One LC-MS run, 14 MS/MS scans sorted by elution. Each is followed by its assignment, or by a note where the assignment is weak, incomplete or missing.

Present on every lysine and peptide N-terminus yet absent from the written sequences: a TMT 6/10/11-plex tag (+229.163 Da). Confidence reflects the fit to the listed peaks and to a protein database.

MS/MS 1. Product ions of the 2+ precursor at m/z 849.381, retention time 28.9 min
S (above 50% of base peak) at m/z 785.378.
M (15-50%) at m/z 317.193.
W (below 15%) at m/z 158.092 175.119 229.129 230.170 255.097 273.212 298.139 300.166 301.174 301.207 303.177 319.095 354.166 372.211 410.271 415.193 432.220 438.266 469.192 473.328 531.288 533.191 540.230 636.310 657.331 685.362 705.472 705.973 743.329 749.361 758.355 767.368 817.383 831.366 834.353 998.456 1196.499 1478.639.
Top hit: AHSSM(+15.99)MGDGFEQR - tentative; alternatively AHSSMM(+15.99)GDGFEQR - doubtful
Positional isomers that this scan does not fully resolve.
Peak labels (top candidate): [(158.092, "y1-NH3"), (175.119, "y1"), (230.170, "intact tag"), (273.212, "a1"), (301.207, "b1"), (303.177, "y2"), (410.271, "a2"), (415.193, "y3-NH3"), (432.220, "y3"), (438.266, "b2"), (636.310, "y5"), (817.383, "prec-CH4SO^2+"), (998.456, "b8-CH4SO"), (1196.499, "y11-CH4SO")]

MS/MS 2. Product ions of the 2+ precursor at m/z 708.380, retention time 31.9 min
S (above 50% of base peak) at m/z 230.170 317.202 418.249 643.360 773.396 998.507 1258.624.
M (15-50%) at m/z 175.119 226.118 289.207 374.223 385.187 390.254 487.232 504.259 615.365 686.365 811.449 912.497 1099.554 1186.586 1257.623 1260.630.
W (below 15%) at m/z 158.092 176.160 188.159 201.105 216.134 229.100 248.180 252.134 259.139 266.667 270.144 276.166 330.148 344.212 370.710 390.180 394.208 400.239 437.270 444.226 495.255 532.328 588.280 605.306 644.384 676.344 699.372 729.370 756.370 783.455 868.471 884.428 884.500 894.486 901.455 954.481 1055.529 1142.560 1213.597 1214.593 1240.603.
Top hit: STPQPATPMTR - confident
Calculated monoisotopic mass: 1414.7441 Da
Explained intensity: 69%
Backbone bonds with an ion: 9 of 10
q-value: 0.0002
Stretches of unproven order: P8-M9
Peak labels: [(158.092, "y1-NH3"), (175.119, "y1"), (201.105, "internal-PM-CO"), (226.118, "internal-PQ"), (229.100, "internal-PM"), (230.170, "intact tag"), (252.134, "internal-PAT-H2O"), (259.139, "y2-NH3"), (270.144, "internal-PAT"), (276.166, "y2"), (289.207, "a1"), (317.202, "b1"), (330.148, "internal-TPM"), (390.180, "y3-NH3"), (390.254, "a2"), (394.208, "internal-PQPA"), (400.239, "b2-H2O"), (418.249, "b2"), (487.232, "y4-NH3"), (495.255, "internal-PQPAT"), (504.259, "y4"), (588.280, "y5-NH3"), (605.306, "y5"), (615.365, "a4"), (643.360, "b4"), (676.344, "y6"), (699.372, "prec-H2O^2+"), (756.370, "y7-NH3"), (773.396, "y7"), (783.455, "a6"), (811.449, "b6"), (884.428, "y8-NH3"), (884.500, "a7"), (894.486, "b7-H2O"), (901.455, "y8"), (912.497, "b7"), (998.507, "y9"), (1099.554, "y10")]

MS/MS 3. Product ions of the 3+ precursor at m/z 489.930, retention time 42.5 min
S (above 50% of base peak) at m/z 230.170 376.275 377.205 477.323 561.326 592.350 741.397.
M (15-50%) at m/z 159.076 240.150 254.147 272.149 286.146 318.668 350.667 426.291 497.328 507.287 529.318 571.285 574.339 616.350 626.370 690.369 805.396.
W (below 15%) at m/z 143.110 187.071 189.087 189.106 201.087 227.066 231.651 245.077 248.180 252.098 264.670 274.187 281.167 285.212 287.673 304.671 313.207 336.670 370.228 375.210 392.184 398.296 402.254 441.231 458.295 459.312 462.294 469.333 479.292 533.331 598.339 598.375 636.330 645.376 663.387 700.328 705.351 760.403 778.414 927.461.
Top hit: M(+15.99)LAEDADTK - confident
Calculated monoisotopic mass: 1466.7692 Da
Explained intensity: 62%
Backbone bonds with an ion: 7 of 8
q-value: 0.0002
Stretches of unproven order: L2-A3
Peak labels: [(159.076, "internal-DA-CO"), (187.071, "internal-DA"), (201.087, "internal-AE"), (227.066, "internal-ED-H2O"), (230.170, "intact tag"), (245.077, "internal-ED"), (287.673, "y3-H2O^2+"), (376.275, "y1"), (377.205, "b1"), (426.291, "b2-CH4SO"), (459.312, "y2-H2O"), (462.294, "a2"), (477.323, "y2"), (497.328, "b3-CH4SO"), (533.331, "a3"), (561.326, "b3"), (574.339, "y3-H2O"), (592.350, "y3"), (626.370, "b4-CH4SO"), (645.376, "y4-H2O"), (663.387, "y4"), (690.369, "b4"), (741.397, "b5-CH4SO"), (760.403, "y5-H2O"), (778.414, "y5"), (805.396, "b5"), (927.461, "b7-CH4SO")]

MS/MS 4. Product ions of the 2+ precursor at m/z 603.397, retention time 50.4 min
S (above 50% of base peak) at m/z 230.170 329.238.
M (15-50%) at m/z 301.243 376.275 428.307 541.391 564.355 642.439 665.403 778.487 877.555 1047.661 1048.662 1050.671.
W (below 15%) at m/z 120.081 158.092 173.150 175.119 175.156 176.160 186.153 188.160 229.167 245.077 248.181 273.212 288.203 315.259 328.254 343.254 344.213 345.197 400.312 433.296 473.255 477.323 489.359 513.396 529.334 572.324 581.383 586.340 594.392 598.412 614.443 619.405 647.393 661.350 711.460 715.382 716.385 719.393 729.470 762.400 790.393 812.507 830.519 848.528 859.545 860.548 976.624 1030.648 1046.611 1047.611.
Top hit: VVLTSTK - confident
Calculated monoisotopic mass: 1204.7797 Da
Explained intensity: 69%
Backbone bonds with an ion: 6 of 6
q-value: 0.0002
Stretches of unproven order: none
Peak labels: [(230.170, "intact tag"), (301.243, "a1"), (329.238, "b1"), (376.275, "y1"), (400.312, "a2"), (428.307, "b2"), (477.323, "y2"), (513.396, "a3"), (541.391, "b3"), (564.355, "y3"), (594.392, "prec-H2O^2+"), (614.443, "a4"), (642.439, "b4"), (647.393, "y4-H2O"), (665.403, "y4"), (711.460, "b5-H2O"), (729.470, "b5"), (778.487, "y5"), (812.507, "b6-H2O"), (830.519, "b6"), (859.545, "y6-H2O"), (860.548, "y6-H2O 13C"), (877.555, "y6")]

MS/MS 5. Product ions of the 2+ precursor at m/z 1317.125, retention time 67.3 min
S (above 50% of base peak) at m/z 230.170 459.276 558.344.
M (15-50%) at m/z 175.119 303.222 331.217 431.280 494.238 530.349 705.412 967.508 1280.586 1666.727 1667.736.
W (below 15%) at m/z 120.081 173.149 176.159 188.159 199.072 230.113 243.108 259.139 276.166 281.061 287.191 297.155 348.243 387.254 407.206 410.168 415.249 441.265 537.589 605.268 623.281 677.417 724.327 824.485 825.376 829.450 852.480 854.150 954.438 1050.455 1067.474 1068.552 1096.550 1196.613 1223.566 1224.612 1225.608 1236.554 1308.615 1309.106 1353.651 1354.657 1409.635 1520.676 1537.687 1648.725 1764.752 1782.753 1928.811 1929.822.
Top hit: TQVFFDEQEGGVNQTTESMTR - confident
Calculated monoisotopic mass: 2632.2278 Da
Explained intensity: 86%
Backbone bonds with an ion: 18 of 20
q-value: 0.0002
Stretches of unproven order: G11-V12, N13-Q14
Peak labels: [(120.081, "Imm-F"), (175.119, "y1"), (230.113, "internal-QT"), (230.170, "intact tag"), (243.108, "internal-NQ"), (259.139, "y2-NH3"), (276.166, "y2"), (303.222, "a1"), (331.217, "b1"), (407.206, "y3"), (410.168, "internal-FFD"), (431.280, "a2"), (441.265, "b2-H2O"), (459.276, "b2"), (494.238, "y4"), (530.349, "a3"), (558.344, "b3"), (605.268, "y5-H2O"), (623.281, "y5"), (677.417, "a4"), (705.412, "b4"), (724.327, "y6"), (824.485, "a5"), (825.376, "y7"), (852.480, "b5"), (967.508, "b6"), (1050.455, "y9-NH3"), (1067.474, "y9"), (1068.552, "a7"), (1096.550, "b7"), (1196.613, "a8"), (1223.566, "y11"), (1224.612, "b8"), (1280.586, "y12"), (1308.615, "prec-NH3^2+"), (1309.106, "prec-NH3^2+ 13C"), (1353.651, "b9"), (1409.635, "y13"), (1537.687, "y14"), (1648.725, "y15-H2O"), (1666.727, "y15"), (1667.736, "y15 13C"), (1928.811, "y17")]

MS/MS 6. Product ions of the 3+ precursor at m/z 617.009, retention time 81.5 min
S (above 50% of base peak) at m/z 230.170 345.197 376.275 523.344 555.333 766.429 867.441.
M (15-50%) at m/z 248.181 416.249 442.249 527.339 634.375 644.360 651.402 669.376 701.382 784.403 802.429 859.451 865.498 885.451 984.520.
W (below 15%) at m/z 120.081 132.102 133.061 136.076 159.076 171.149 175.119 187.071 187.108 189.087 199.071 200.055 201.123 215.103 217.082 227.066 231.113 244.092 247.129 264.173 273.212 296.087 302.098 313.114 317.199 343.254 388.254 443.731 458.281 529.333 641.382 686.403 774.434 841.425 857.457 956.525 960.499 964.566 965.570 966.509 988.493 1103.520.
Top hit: DPLNDTVVDQFK - confident
Calculated monoisotopic mass: 1848.0035 Da
Explained intensity: 73%
Backbone bonds with an ion: 11 of 11
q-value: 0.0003
Stretches of unproven order: none
Peak labels: [(120.081, "Imm-F"), (187.108, "internal-VD-CO"), (189.087, "internal-DT-CO"), (199.071, "internal-DT-H2O"), (201.123, "internal-TV"), (215.103, "internal-VD"), (217.082, "internal-DT"), (230.170, "intact tag"), (244.092, "internal-DQ"), (317.199, "a1"), (345.197, "b1"), (376.275, "y1"), (442.249, "b2"), (523.344, "y2"), (527.339, "a3"), (555.333, "b3"), (634.375, "y3-NH3"), (641.382, "a4"), (651.402, "y3"), (669.376, "b4"), (766.429, "y4"), (784.403, "b5"), (857.457, "a6"), (865.498, "y5"), (867.441, "b6-H2O"), (885.451, "b6"), (956.525, "a7"), (964.566, "y6"), (965.570, "y6 13C"), (966.509, "b7-H2O"), (984.520, "b7")]

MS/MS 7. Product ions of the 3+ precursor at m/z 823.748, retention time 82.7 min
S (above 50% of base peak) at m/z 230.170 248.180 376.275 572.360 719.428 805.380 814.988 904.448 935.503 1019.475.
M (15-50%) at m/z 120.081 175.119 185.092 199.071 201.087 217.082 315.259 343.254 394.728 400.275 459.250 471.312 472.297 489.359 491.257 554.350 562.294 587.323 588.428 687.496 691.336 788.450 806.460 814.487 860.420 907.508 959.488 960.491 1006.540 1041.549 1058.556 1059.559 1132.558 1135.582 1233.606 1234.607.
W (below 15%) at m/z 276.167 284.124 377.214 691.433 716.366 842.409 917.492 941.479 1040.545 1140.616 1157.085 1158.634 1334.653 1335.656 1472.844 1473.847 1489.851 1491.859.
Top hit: GLATFSEAETTLDVNEANTTR - confident
Calculated monoisotopic mass: 2468.2234 Da
Explained intensity: 60%
Backbone bonds with an ion: 19 of 20
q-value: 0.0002
Stretches of unproven order: G1-L2
Peak labels: [(120.081, "Imm-F"), (175.119, "y1"), (199.071, "internal-SE-H2O"), (201.087, "internal-EA"), (217.082, "internal-SE"), (230.170, "intact tag"), (276.167, "y2"), (377.214, "y3"), (400.275, "b2"), (471.312, "b3"), (491.257, "y4"), (554.350, "b4-H2O"), (562.294, "y5"), (572.360, "b4"), (691.336, "y6"), (691.433, "a5"), (719.428, "b5"), (788.450, "b6-H2O"), (805.380, "y7"), (806.460, "b6"), (904.448, "y8"), (907.508, "a7"), (917.492, "b7-H2O"), (935.503, "b7"), (1006.540, "b8"), (1019.475, "y9"), (1132.558, "y10"), (1135.582, "b9"), (1233.606, "y11"), (1234.607, "y11 13C"), (1334.653, "y12"), (1335.656, "y12 13C")]

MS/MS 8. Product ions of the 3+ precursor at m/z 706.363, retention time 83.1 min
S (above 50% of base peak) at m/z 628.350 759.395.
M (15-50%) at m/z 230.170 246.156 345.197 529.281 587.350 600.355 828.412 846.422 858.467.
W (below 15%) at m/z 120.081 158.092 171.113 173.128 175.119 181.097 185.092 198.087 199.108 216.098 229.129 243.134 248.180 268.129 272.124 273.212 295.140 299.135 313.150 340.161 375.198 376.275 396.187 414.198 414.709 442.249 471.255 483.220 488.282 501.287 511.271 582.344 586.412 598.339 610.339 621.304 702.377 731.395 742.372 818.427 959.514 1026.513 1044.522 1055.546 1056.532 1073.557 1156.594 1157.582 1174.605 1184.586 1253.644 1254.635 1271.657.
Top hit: DPSVMSPTNTVGDVLEAR - confident
Calculated monoisotopic mass: 2116.0673 Da
Explained intensity: 93%
Backbone bonds with an ion: 16 of 17
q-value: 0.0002
Stretches of unproven order: V11-G12
Peak labels: [(158.092, "y1-NH3"), (171.113, "internal-PT-CO"), (175.119, "y1"), (181.097, "internal-PT-H2O"), (185.092, "internal-PS"), (198.087, "internal-TN-H2O"), (199.108, "internal-PT"), (216.098, "internal-TN"), (229.129, "y2-NH3"), (230.170, "intact tag"), (243.134, "internal-LE"), (246.156, "y2"), (272.124, "internal-VGD"), (295.140, "internal-PTN-H2O"), (313.150, "internal-PTN"), (345.197, "b1"), (375.198, "y3"), (414.198, "internal-PTNT"), (442.249, "b2"), (471.255, "y4-NH3"), (488.282, "y4"), (501.287, "a3"), (511.271, "b3-H2O"), (529.281, "b3"), (587.350, "y5"), (600.355, "a4"), (610.339, "b4-H2O"), (628.350, "b4"), (702.377, "y6"), (731.395, "a5"), (742.372, "y7-NH3"), (759.395, "b5"), (818.427, "a6"), (828.412, "b6-H2O"), (846.422, "b6"), (858.467, "y8"), (959.514, "y9"), (1026.513, "b8-H2O"), (1044.522, "b8"), (1055.546, "y10-H2O"), (1056.532, "y10-NH3"), (1073.557, "y10"), (1156.594, "y11-H2O"), (1157.582, "y11-NH3"), (1174.605, "y11"), (1253.644, "y12-H2O"), (1254.635, "y12-NH3"), (1271.657, "y12")]

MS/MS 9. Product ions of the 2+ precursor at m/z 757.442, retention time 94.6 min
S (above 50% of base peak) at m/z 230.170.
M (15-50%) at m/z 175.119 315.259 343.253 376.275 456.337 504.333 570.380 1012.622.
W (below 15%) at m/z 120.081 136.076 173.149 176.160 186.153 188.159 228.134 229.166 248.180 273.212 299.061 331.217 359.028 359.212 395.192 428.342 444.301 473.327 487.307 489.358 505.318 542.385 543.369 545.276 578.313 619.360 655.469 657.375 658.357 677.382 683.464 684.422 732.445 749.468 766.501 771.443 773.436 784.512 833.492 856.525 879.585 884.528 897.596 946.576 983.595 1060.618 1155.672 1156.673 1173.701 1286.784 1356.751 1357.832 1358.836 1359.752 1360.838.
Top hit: EGEILIVLNER - fairly confident
Calculated monoisotopic mass: 1512.8714 Da
Explained intensity: 28%
Backbone bonds with an ion: 7 of 10
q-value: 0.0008
Stretches of unproven order: G2-E3, L8-E10
Peak labels: [(175.119, "y1"), (230.170, "intact tag"), (331.217, "a1"), (359.212, "b1"), (545.276, "b3"), (658.357, "b4"), (771.443, "b5"), (856.525, "y7"), (884.528, "b6"), (983.595, "b7"), (1155.672, "y10"), (1156.673, "y10 13C")]

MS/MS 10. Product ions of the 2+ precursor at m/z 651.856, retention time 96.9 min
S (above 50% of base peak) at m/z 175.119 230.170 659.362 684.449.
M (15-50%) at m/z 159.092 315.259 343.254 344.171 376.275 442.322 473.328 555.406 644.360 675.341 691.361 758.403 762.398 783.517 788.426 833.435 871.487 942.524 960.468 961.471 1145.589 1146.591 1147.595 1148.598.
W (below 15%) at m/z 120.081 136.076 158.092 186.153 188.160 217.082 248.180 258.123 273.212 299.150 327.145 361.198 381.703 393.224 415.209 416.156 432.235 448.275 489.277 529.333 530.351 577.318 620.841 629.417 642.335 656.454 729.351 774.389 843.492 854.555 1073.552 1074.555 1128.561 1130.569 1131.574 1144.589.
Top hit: LWDNLAWR - fairly confident
Calculated monoisotopic mass: 1301.7083 Da
Explained intensity: 50%
Backbone bonds with an ion: 7 of 7
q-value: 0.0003
Stretches of unproven order: none
Peak labels: [(158.092, "y1-NH3"), (159.092, "Imm-W"), (175.119, "y1"), (230.170, "intact tag"), (315.259, "a1"), (343.254, "b1"), (344.171, "y2-NH3"), (361.198, "y2"), (415.209, "y3-NH3"), (416.156, "internal-WDN"), (432.235, "y3"), (529.333, "b2"), (642.335, "y5-NH3"), (644.360, "b3"), (659.362, "y5"), (758.403, "b4"), (774.389, "y6"), (843.492, "a5"), (871.487, "b5"), (942.524, "b6"), (960.468, "y7"), (961.471, "y7 13C")]

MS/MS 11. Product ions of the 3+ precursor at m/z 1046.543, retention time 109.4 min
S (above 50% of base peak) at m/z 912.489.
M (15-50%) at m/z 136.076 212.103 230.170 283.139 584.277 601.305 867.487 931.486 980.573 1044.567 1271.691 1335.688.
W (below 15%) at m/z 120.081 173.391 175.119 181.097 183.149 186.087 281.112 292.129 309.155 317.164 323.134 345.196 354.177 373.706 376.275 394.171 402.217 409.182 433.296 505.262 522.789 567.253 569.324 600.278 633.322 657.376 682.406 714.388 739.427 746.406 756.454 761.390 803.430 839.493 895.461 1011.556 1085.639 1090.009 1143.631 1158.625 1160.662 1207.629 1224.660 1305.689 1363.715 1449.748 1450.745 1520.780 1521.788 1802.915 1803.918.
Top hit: M(+15.99)QQLGQIYQPNAASGFFVPTLPSNQR - confident
Calculated monoisotopic mass: 3136.5967 Da
Explained intensity: 78%
Backbone bonds with an ion: 17 of 25
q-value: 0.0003
Stretches of unproven order: M1-Q2, P10-A12, S14-G15, P19-T20, P22-Q25
Peak labels: [(120.081, "Imm-F"), (136.076, "Imm-Y"), (175.119, "y1"), (186.087, "internal-GQ"), (212.103, "internal-PN"), (230.170, "intact tag"), (283.139, "internal-PNA"), (292.129, "internal-YQ"), (354.177, "internal-PNAA"), (505.262, "b2"), (569.324, "b3-CH4SO"), (584.277, "y5-NH3"), (601.305, "y5"), (633.322, "b3"), (682.406, "b4-CH4SO"), (714.388, "y6"), (739.427, "b5-CH4SO"), (746.406, "b4"), (803.430, "b5"), (867.487, "b6-CH4SO"), (895.461, "y8-NH3"), (912.489, "y8"), (931.486, "b6"), (980.573, "b7-CH4SO"), (1011.556, "y9"), (1044.567, "b7"), (1143.631, "b8-CH4SO"), (1158.625, "y10"), (1207.629, "b8"), (1271.691, "b9-CH4SO"), (1305.689, "y11"), (1335.688, "b9"), (1449.748, "y13"), (1450.745, "y13 13C"), (1520.780, "y14"), (1521.788, "y14 13C"), (1802.915, "y17"), (1803.918, "y17 13C")]

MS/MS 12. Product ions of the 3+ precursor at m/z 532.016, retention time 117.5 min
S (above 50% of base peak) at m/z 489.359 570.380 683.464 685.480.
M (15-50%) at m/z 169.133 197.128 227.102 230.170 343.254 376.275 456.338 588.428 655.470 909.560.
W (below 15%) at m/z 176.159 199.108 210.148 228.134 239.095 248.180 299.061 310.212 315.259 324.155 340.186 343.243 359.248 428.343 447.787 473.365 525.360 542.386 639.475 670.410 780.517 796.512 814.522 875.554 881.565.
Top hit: LLNLPEPVIK - confident
Calculated monoisotopic mass: 1593.0271 Da
Explained intensity: 97%
Backbone bonds with an ion: 9 of 9
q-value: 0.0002
Stretches of unproven order: none
Peak labels: [(169.133, "internal-PV-CO"), (197.128, "internal-PV"), (199.108, "internal-PE-CO"), (227.102, "internal-PE"), (228.134, "internal-LN"), (230.170, "intact tag"), (310.212, "internal-PVI"), (315.259, "a1"), (324.155, "internal-PEP"), (340.186, "internal-LPE"), (343.243, "y4^2+"), (343.254, "b1"), (359.248, "y1-NH3"), (376.275, "y1"), (428.343, "a2"), (456.338, "b2"), (489.359, "y2"), (542.386, "a3"), (570.380, "b3"), (588.428, "y3"), (655.470, "a4"), (683.464, "b4"), (685.480, "y4"), (780.517, "b5"), (796.512, "y5-H2O"), (814.522, "y5"), (881.565, "a6"), (909.560, "b6")]

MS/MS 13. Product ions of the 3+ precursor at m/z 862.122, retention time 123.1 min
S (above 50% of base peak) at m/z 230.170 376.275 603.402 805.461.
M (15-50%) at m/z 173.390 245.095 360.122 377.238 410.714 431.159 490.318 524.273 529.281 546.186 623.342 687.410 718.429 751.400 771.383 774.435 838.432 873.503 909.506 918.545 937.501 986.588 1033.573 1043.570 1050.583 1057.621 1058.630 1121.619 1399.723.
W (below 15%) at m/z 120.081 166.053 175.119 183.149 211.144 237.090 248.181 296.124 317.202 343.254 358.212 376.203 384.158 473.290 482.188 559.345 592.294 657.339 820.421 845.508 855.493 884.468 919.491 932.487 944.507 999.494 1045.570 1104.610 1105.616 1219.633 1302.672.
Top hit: FM(+15.99)VQSVLAPM(+15.99)DADLSDLNK - confident
Calculated monoisotopic mass: 2583.3330 Da
Explained intensity: 73%
Backbone bonds with an ion: 17 of 18
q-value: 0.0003
Stretches of unproven order: P9-M10
Peak labels: [(120.081, "Imm-F"), (230.170, "intact tag"), (245.095, "internal-PM(+15.99)"), (360.122, "internal-PM(+15.99)D"), (376.275, "y1"), (377.238, "b1"), (431.159, "internal-APM(+15.99)D"), (473.290, "y2-NH3"), (490.318, "y2"), (524.273, "b2"), (546.186, "internal-PM(+15.99)DAD"), (559.345, "b3-CH4SO"), (603.402, "y3"), (623.342, "b3"), (718.429, "y4"), (751.400, "b4"), (774.435, "b5-CH4SO"), (805.461, "y5"), (820.421, "b5-H2O"), (838.432, "b5"), (873.503, "b6-CH4SO"), (909.506, "a6"), (918.545, "y6"), (919.491, "b6-H2O"), (937.501, "b6"), (986.588, "b7-CH4SO"), (1033.573, "y7"), (1050.583, "b7"), (1057.621, "b8-CH4SO"), (1058.630, "b8-CH4SO 13C"), (1104.610, "y8"), (1121.619, "b8"), (1219.633, "y9"), (1302.672, "y10-CH4SO"), (1399.723, "y11-CH4SO")]

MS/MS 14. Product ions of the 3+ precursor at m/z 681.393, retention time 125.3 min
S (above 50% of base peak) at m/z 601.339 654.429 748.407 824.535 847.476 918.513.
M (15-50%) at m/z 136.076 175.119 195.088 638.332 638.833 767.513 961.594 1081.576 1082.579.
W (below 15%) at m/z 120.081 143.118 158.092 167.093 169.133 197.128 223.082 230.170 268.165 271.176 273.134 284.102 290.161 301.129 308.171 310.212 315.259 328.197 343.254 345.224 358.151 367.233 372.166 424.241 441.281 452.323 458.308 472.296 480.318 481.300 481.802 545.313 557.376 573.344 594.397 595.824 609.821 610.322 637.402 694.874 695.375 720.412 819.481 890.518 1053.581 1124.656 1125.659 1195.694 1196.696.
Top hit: LEEFVAYHGLPVLGLR - confident
Calculated monoisotopic mass: 2041.1563 Da
Explained intensity: 96%
Backbone bonds with an ion: 14 of 15
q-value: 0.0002
Stretches of unproven order: G14-L15
Peak labels: [(120.081, "Imm-F"), (136.076, "Imm-Y"), (158.092, "y1-NH3"), (167.093, "internal-HG-CO"), (169.133, "internal-PV-CO"), (175.119, "y1"), (195.088, "internal-HG"), (197.128, "internal-PV"), (230.170, "intact tag"), (268.165, "internal-GLP"), (271.176, "y2-NH3"), (273.134, "internal-YH-CO"), (301.129, "internal-YH"), (308.171, "internal-HGL"), (310.212, "internal-LPV"), (315.259, "a1"), (328.197, "y3-NH3"), (343.254, "b1"), (345.224, "y3"), (358.151, "internal-YHG"), (367.233, "internal-GLPV"), (372.166, "internal-AYH"), (441.281, "y4-NH3"), (458.308, "y4"), (472.296, "b2"), (480.318, "internal-PVLGL"), (481.300, "y9^2+"), (481.802, "y9^2+ 13C"), (557.376, "y5"), (573.344, "a3"), (601.339, "b3"), (609.821, "b8^2+"), (610.322, "b8^2+ 13C"), (637.402, "y6-NH3"), (638.332, "b9^2+"), (638.833, "b9^2+ 13C"), (654.429, "y6"), (694.874, "b10^2+"), (720.412, "a4"), (748.407, "b4"), (767.513, "y7"), (819.481, "a5"), (824.535, "y8"), (847.476, "b5"), (890.518, "a6"), (918.513, "b6"), (961.594, "y9"), (1053.581, "a7"), (1081.576, "b7"), (1082.579, "b7 13C"), (1124.656, "y10"), (1125.659, "y10 13C"), (1195.694, "y11"), (1196.696, "y11 13C")]

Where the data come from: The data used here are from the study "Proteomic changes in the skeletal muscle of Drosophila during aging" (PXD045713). This sample is of Drosophila melanogaster origin. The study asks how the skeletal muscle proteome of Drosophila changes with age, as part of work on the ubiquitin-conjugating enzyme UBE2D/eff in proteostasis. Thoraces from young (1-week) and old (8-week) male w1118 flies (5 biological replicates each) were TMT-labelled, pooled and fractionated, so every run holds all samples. The sample: run type: fraction series; strain: w1118; material: thorax (skeletal muscle), male; mixed conditions: age 1 week and 8 weeks; fraction: 10. The digestion used trypsin. Instrument: Orbitrap Fusion (fragmentation by HCD).